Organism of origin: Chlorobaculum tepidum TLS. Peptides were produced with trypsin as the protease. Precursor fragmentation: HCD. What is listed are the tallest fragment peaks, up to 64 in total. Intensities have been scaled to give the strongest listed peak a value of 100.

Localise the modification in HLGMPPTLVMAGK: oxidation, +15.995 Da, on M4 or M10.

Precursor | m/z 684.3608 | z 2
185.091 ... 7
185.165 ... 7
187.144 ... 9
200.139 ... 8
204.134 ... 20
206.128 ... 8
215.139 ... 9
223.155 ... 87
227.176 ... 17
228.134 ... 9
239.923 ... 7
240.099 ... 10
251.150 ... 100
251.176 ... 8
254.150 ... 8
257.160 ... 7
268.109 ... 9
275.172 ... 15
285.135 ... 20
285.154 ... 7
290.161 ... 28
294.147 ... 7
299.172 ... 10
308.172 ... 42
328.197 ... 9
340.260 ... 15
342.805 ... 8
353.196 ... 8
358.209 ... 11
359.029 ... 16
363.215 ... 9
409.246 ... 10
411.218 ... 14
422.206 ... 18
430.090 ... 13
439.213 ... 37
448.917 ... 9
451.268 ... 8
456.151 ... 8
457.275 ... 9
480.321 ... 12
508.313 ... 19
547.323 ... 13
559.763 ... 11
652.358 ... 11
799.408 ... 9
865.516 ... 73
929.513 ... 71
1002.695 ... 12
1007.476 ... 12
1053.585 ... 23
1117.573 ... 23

M10 is the modified position, so the peptide reads HLGMPPTLVM[Oxidation]AGK. The ion evidence from y4 at 422.206, b4 at 439.213 and y9 at 929.513 matches a modified M10 and not a modification on M4.

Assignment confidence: very high, 99%
Fragment ions: 187.14 int. TL-28 | 204.13 y2 | 215.14 int. TL | 223.16 a2 | 251.15 b2 | 257.16 y3-18 | 275.17 y3 | 290.16 b3-18 | 308.17 b3 | 358.21 y4-64 | 409.25 int. PPTL | 411.22 a4 | 422.21 y4 | 439.21 b4 | 457.28 y5-64 | 508.31 int. PPTLV | 865.52 y9-64 | 929.51 y9 | 1117.57 y11